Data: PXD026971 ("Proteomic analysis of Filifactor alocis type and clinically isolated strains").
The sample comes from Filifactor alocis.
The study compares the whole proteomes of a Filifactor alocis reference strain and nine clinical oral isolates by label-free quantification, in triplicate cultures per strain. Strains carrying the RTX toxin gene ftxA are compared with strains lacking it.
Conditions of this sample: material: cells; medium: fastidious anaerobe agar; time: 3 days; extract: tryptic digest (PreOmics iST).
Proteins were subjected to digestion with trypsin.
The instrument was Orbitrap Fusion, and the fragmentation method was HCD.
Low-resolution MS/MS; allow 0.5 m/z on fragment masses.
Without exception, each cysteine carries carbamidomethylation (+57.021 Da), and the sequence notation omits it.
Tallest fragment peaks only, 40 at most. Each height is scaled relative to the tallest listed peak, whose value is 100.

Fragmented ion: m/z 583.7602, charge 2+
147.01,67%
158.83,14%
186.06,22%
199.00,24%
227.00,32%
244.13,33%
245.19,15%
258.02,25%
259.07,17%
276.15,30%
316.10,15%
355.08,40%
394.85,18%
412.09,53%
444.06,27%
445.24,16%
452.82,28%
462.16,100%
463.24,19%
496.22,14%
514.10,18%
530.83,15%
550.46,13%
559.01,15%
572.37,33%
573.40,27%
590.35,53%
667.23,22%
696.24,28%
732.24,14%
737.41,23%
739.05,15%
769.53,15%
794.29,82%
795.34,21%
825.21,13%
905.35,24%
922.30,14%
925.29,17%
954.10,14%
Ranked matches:
1) EDQGFQWEK: 0.99
Mods: none
Calculated mass: 1165.5040 Da
Precursor error: +1.6 ppm
Intensity explained: 55%
Cleavages seen: 7 of 8
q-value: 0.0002
Taxon: Filifactor alocis
Observed mass: 1165.506 Da
Stretches of unproven order: E1-D2
Ions assigned:
147.01,y1
276.15,y2
462.16,y3
590.35,y4
737.41,y5
794.29,y6
922.30,y7
258.02,y2-H2O
905.35,y7-NH3
227.00,b2-H2O
355.08,b3-H2O
412.09,b4-H2O
158.83,W immonium
463.24,y3 13C
795.34,y6 13C